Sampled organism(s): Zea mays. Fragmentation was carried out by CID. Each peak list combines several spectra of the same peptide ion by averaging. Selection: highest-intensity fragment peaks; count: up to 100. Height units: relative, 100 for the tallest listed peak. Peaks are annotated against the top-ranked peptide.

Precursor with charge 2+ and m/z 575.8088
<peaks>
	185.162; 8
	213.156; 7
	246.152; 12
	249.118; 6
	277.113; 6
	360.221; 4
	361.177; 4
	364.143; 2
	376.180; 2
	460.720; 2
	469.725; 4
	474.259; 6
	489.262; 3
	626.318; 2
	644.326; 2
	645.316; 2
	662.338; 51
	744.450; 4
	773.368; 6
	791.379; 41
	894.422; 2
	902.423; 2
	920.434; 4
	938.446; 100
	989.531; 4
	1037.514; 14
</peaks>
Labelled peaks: 938.446 [y8], 662.338 [y6], 791.379 [y7], 1037.514 [y9], 246.152 [y2], 185.162 [a2], 213.156 [b2], 277.113 [FE internal], 773.368 [y7-18], 249.118 [FE-28 internal], 474.259 [y4], 360.221 [b3], 469.725 [y8^2], 920.434 [y8-18], 361.177 [y3], 489.262 [b4], 460.720 [y8-18^2], 644.326 [y6-18], 364.143 [FES internal], 376.180 [VFE internal], 645.316 [y6-17]
Ranking:
1. IVFESTLDAR | near certain, 99%
Modified residues: none